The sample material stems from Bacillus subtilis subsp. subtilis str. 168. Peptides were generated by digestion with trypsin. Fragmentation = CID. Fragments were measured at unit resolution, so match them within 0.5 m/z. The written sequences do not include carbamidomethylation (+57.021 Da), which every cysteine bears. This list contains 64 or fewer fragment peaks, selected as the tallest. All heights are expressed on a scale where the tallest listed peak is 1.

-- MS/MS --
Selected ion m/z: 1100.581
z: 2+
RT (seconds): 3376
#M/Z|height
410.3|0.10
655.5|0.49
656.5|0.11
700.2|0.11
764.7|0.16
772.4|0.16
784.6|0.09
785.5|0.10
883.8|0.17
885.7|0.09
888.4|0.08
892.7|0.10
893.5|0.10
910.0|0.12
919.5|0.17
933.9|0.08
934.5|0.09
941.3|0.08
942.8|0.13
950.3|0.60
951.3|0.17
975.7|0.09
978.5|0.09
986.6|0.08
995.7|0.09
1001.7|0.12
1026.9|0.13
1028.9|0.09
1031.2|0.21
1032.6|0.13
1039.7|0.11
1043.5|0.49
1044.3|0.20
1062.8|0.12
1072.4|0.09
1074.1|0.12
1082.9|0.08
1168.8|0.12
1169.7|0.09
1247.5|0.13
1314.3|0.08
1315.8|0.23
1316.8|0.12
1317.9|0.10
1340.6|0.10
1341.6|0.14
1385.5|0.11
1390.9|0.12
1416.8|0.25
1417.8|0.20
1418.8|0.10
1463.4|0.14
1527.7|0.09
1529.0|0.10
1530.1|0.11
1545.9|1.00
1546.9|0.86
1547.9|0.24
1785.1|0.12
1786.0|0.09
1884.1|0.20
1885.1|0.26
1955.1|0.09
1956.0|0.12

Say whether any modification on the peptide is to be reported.
None.

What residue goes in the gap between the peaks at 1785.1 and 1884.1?
A residue mass of 99.1, that of valine (V), matches the observed gap of 99.0.

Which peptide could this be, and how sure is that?
#1 DADAAVQIVREFTEPAAVAVK - confident, 99%

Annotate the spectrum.
* 1545.9 = b14
* 1546.9 = b14 M+1
* 950.3 = y18^2+
* 1043.5 = y20^2+
* 655.5 = y7
* 1885.1 = b18 M+1
* 1416.8 = y13 or b13
* 1315.8 = b12
* 1884.1 = b18
* 942.8 = b18^2+
* 1032.6 = y10
* 1168.8 = b11
* 1316.8 = b12 M+1
* 1956.0 = b19 M+1
* 1785.1 = b17
* 1039.7 = b10
* 656.5 = y7 M+1
* 784.6 = y8
* 885.7 = y9
* 1786.0 = b17 M+1
* 1955.1 = b19
* 1169.7 = b11 M+1
* 1527.7 = b14-H2O
* 941.3 = y18-H2O^2+

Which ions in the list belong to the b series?
b10, b11, b12, b14, b17, b18 and b19.

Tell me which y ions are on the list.
y7, y8, y9, y10, y18 and y20.

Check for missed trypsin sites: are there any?
The number of missed sites is 1: after R10.

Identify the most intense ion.
For m/z 1545.9, the assignment is b14: the first 14 residues (DADAAVQIVREFTE), charge 1+.